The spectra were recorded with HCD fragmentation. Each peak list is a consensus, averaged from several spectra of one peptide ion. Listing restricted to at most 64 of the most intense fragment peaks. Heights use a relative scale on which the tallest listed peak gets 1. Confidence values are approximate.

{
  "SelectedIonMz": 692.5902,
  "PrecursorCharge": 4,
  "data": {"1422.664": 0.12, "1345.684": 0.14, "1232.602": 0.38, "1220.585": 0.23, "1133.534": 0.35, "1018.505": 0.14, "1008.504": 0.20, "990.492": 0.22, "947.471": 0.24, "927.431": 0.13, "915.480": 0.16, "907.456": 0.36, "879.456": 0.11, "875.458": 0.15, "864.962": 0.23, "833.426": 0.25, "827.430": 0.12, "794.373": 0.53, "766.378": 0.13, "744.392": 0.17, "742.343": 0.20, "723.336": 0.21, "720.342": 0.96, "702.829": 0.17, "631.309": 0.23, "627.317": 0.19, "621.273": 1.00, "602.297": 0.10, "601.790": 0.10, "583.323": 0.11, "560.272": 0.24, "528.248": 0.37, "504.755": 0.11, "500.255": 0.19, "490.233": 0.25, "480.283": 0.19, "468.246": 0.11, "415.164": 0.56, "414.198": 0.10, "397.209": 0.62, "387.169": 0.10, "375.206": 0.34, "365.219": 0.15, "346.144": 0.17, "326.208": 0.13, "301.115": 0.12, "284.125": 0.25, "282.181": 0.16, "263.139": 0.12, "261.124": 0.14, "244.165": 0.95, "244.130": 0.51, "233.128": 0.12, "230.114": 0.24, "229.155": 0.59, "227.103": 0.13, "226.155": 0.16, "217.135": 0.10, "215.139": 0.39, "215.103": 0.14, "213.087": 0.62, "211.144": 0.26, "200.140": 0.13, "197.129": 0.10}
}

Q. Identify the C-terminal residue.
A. K, lysine.

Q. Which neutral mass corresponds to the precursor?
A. The m/z less the proton mass (1.00728), all multiplied by 4, is 2766.332 Da.

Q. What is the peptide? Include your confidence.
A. YPLADYALTPDMAIVDANLVMDMPK - 0.99

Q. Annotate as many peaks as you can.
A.
- 197.129: internal LT-H2O
- 211.144: internal PL
- 213.087: internal PD
- 215.103: internal VD
- 215.139: internal LT
- 226.155: y2-H2O
- 233.128: a2
- 244.165: y2
- 261.124: b2
- 282.181: internal PLA
- 301.115: internal DAN
- 346.144: internal VMD
- 375.206: y3
- 397.209: internal PLAD
- 414.198: internal DANL
- 415.164: internal PDMA
- 490.233: y4
- 528.248: internal PDMAI
- 560.272: b5
- 621.273: y5
- 627.317: internal PDMAIV
- 631.309: internal PLADYA
- 720.342: y6
- 723.336: b6
- 766.378: a7
- 794.373: b7
- 833.426: y7
- 879.456: a8
- 907.456: b8
- 947.471: y8
- 990.492: b9-H2O
- 1008.504: b9
- 1018.505: y9
- 1133.534: y10
- 1220.585: b11
- 1232.602: y11
- 1345.684: y12
- 1422.664: b13

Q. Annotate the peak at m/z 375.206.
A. m/z 375.206: y3, the last 3 residues (MPK), charge 1+.

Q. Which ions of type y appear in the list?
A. y2, y3, y4, y5, y6, y7, y8, y9, y10, y11 and y12.